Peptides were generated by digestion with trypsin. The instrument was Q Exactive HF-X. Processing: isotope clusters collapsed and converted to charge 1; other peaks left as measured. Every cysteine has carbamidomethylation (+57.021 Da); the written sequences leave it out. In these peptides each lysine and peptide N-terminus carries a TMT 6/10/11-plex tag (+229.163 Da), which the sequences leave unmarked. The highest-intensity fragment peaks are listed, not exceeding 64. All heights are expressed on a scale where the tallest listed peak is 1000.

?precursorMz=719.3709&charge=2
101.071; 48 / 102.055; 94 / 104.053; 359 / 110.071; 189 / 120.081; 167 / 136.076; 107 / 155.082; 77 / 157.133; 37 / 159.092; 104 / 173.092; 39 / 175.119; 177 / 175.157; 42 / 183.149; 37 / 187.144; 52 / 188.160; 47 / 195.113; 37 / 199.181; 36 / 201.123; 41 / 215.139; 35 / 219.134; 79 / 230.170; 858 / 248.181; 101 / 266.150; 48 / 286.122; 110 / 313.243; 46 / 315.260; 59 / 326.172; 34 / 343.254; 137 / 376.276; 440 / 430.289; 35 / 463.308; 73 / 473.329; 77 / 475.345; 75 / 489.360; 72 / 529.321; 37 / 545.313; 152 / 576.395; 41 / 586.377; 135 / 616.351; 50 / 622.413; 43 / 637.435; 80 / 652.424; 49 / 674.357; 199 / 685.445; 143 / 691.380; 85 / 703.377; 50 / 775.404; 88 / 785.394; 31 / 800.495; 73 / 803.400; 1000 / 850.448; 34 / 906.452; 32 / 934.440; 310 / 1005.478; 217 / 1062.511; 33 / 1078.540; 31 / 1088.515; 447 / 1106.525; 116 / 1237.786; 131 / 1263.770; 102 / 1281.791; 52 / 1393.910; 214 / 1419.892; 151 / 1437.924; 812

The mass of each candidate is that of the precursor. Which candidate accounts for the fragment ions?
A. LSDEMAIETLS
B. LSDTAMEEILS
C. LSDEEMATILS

C = LSDEEMATILS.

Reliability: almost certain
Explained peaks:
ion	m/z
y2	219.134
b1	343.254
b2	430.289
b3	545.313
b4	674.357
b5	803.400
b6	934.440
b7	1005.478
b8	1106.525
y2-H2O	201.123
b5-H2O	785.394
b8-H2O	1088.515
a1	315.260
a5	775.404
a6	906.452
imm(E)	102.055
imm(M)	104.053
tag ion	230.170